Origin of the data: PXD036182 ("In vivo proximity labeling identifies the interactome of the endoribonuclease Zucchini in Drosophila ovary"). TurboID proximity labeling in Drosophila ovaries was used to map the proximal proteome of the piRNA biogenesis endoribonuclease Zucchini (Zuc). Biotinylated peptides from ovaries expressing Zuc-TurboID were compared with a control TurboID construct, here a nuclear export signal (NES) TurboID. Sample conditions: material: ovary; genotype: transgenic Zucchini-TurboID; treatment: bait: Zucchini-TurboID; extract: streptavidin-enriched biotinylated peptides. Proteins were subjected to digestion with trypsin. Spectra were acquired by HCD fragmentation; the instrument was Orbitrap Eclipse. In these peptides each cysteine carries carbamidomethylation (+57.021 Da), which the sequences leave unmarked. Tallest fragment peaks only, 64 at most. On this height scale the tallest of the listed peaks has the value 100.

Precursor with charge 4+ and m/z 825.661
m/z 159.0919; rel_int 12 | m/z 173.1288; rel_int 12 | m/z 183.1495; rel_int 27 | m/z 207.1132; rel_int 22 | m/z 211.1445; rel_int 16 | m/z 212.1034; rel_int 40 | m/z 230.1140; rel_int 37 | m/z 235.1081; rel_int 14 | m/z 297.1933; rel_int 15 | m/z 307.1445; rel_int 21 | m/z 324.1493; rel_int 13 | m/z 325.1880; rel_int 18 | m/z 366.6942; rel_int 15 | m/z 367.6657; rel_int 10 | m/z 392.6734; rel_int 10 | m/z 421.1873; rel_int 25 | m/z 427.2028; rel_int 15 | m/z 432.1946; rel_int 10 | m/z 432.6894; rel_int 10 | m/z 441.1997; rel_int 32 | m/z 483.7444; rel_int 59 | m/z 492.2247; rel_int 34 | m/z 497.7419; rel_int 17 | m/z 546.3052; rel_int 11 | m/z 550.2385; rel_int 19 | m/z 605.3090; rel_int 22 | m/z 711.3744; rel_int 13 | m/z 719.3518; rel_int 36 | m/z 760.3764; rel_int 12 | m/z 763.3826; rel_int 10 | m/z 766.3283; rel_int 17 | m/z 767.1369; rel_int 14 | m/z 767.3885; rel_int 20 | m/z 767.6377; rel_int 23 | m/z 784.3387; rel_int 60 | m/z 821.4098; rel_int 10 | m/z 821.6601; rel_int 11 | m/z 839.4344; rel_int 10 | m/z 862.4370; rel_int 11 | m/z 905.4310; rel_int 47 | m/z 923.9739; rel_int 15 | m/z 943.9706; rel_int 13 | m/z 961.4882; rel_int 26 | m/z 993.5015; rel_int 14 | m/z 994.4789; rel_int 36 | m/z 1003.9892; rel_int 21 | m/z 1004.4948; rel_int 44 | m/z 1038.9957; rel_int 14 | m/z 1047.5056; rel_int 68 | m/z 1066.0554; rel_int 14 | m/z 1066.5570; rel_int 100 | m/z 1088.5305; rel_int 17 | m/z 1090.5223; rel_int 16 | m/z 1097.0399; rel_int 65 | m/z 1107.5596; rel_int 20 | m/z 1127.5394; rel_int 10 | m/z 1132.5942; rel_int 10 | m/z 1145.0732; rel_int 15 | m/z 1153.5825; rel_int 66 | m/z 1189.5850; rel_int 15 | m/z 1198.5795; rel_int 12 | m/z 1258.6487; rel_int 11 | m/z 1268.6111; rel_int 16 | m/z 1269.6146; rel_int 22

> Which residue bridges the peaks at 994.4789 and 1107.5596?
Taking the difference yields 113.0807, in agreement with leucine or isoleucine (L/I), residue mass 113.0841.

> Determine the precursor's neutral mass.
Neutral mass: 3298.615 Da; formula: (m/z − 1.00728) × 4.

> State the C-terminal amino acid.
Residue: lysine (K).

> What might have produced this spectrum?
FSPNHSNPIIVSCGWDRTVKVWNLANCK
Chance of being right: 99%
Other candidates: none

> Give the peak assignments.
159.0919 is W immonium | 183.1495 is int PI-CO | 207.1132 is a2 | 211.1445 is int PI | 212.1034 is int PN | 235.1081 is b2 | 307.1445 is y2 | 325.1880 is int NPI | 392.6734 is b7²⁺ | 421.1873 is y3 | 432.1946 is b8-H2O²⁺ | 432.6894 is b8-NH3²⁺ | 441.1997 is b8²⁺ | 492.2247 is y4 | 497.7419 is b9²⁺ | 550.2385 is int PNHSN | 605.3090 is y5 | 719.3518 is y6 | 766.3283 is b7-H2O | 767.1369 is y26⁴⁺ | 767.3885 is y26⁴⁺ iso1 | 767.6377 is y26⁴⁺ iso2 | 784.3387 is b7 | 821.4098 is p-NH3⁴⁺ | 821.6601 is p-NH3⁴⁺ iso1 | 839.4344 is y21³⁺ | 905.4310 is y7 | 923.9739 is y15²⁺ | 994.4789 is b9 | 1003.9892 is y16²⁺ | 1004.4948 is y8 | 1038.9957 is y17-NH3²⁺ | 1047.5056 is y17²⁺ | 1088.5305 is y18-NH3²⁺ | 1097.0399 is y18²⁺ | 1107.5596 is b10 | 1132.5942 is y9 | 1145.0732 is y19-NH3²⁺ | 1153.5825 is y19²⁺ | 1258.6487 is y21²⁺